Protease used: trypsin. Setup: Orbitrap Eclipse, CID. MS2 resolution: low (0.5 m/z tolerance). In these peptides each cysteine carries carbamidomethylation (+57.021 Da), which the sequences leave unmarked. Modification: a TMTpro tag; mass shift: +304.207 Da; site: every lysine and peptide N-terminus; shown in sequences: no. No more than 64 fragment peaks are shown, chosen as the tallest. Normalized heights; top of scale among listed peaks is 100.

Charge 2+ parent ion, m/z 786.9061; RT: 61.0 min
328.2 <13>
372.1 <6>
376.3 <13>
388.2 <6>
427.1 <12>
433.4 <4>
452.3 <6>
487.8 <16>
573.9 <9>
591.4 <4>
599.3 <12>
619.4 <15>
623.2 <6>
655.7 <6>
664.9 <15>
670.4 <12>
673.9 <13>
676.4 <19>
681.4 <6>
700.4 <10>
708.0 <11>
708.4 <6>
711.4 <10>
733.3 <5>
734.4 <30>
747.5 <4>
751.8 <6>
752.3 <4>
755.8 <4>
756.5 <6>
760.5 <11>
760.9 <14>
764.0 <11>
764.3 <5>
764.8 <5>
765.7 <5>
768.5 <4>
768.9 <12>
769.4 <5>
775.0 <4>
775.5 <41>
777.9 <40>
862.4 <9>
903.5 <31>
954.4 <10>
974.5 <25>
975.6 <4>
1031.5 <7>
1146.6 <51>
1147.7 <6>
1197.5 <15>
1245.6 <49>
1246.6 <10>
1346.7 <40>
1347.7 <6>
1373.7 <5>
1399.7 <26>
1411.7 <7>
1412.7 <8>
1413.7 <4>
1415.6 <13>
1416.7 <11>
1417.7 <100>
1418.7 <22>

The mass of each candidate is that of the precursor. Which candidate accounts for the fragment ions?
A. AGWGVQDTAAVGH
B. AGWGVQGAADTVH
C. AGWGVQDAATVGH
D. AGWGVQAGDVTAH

Answer: D
b and y ion matches: 11 for A, 12 for B, 11 for C and 18 for D.

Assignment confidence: 99%
Labelled peaks: 328.2 = y3, 376.3 = b1, 427.1 = y4, 433.4 = b2, 591.4 = a3, 599.3 = y6, 619.4 = b3, 670.4 = y7, 676.4 = b4, 747.5 = a5, 775.5 = b5, 777.9 = p-H2O++, 903.5 = b6, 954.4 = y10, 974.5 = b7, 975.6 = b7 M+1, 1031.5 = b8, 1146.6 = b9, 1147.7 = b9 M+1, 1197.5 = y12, 1245.6 = b10, 1246.6 = b10 M+1, 1346.7 = b11, 1347.7 = b11 M+1, 1399.7 = b12-H2O, 1417.7 = b12, 1418.7 = b12 M+1